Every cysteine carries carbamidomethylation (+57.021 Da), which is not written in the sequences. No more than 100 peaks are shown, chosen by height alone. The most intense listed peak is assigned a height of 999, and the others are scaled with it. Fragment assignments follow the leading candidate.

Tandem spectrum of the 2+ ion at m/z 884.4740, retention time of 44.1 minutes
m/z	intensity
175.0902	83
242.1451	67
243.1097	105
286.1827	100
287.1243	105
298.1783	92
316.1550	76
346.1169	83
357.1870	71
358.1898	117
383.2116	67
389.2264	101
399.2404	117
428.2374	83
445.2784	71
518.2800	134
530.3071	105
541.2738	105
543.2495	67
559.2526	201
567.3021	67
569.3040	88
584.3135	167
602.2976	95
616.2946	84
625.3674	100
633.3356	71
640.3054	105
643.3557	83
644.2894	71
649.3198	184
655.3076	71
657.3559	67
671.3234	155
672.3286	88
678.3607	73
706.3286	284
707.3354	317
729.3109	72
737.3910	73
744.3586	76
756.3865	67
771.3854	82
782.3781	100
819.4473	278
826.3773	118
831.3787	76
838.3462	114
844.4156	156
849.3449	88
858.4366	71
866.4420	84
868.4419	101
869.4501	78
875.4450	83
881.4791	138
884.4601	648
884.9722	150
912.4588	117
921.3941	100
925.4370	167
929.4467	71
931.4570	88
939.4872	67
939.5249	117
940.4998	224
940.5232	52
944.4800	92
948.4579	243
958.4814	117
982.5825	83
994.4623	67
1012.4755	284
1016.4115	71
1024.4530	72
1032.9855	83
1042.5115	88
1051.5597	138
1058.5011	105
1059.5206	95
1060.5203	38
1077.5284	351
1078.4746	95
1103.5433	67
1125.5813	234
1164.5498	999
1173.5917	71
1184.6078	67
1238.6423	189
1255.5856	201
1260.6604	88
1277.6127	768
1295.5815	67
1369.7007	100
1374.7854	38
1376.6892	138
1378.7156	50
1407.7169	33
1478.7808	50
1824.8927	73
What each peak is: b3 at 286.1827; y3 at 383.2116; b5 at 530.3071; y4 at 569.3040; b6-H2O at 625.3674; y5 at 640.3054; y7 at 868.4419; y7 isotope at 869.4501; parent-H2O 2+ at 875.4450; y8 at 925.4370; y9-H2O at 994.4623; y9 at 1012.4755; y10 at 1125.5813; y11 at 1238.6423; y12 at 1369.7007
First choice: TAILMLLSGLDAWHAR
Estimated confidence: 90%
Elemental formula: C80H130N22O21S
Monoisotopic mass: 1766.9502 Da
Error: -9.4 ppm
Cleavages seen: 10 of 15
Precursor neutral mass: 1766.933 Da

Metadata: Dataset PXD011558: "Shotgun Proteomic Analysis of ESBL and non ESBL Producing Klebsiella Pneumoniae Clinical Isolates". The specimen is from Klebsiella pneumoniae subsp. pneumoniae KP5-1. The protein sample was treated with trypsin for digestion. Spectrometer: TripleTOF 5600.